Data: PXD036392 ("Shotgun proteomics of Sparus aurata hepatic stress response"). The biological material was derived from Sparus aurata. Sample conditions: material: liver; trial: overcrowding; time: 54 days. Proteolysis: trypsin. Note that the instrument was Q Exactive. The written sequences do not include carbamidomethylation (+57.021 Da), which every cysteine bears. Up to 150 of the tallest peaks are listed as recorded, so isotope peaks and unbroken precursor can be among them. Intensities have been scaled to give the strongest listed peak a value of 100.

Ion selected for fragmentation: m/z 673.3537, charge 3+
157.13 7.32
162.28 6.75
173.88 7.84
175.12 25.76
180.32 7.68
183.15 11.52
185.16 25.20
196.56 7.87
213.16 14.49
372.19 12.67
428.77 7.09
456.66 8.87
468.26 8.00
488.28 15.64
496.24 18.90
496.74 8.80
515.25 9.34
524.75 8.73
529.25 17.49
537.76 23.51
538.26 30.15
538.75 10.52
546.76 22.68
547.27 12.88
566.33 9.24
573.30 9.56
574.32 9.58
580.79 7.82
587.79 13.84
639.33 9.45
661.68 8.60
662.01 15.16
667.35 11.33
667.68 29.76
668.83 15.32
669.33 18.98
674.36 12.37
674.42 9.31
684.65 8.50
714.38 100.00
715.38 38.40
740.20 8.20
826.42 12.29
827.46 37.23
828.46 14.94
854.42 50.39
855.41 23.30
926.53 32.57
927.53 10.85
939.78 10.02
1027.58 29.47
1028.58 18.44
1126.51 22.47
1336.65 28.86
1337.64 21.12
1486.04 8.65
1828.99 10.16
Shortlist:
  RTFAYTNHTVLPEALER, probability 99%
Formula: C90H140N26O27 | Error: +0.6 ppm | Bond coverage: 8 of 16 | Protein: Alpha-1,4 glucan phosphorylase (PYGL, A0A671WE08) | Location: 369-385 | Taxon: Sparus aurata | Neutral mass: 2017.039 Da
Fragment annotation:
y1 175.12
y4 488.28
y6 714.38
y7 827.46
y8 926.53
y9 1027.58
b5 639.33
b7 854.42
b8²⁺ 496.24
b9²⁺ 546.76
b9-H2O²⁺ 537.76
a7 826.42
prec-H2O³⁺ 667.35
internal VL-CO 185.16
internal VL 213.16
b8²⁺ iso1 496.74
b9-H2O²⁺ iso1 538.26
b9²⁺ iso1 547.27
y6 iso1 715.38
y7 iso1 828.46
b7 iso1 855.41
y8 iso1 927.53
y9 iso1 1028.58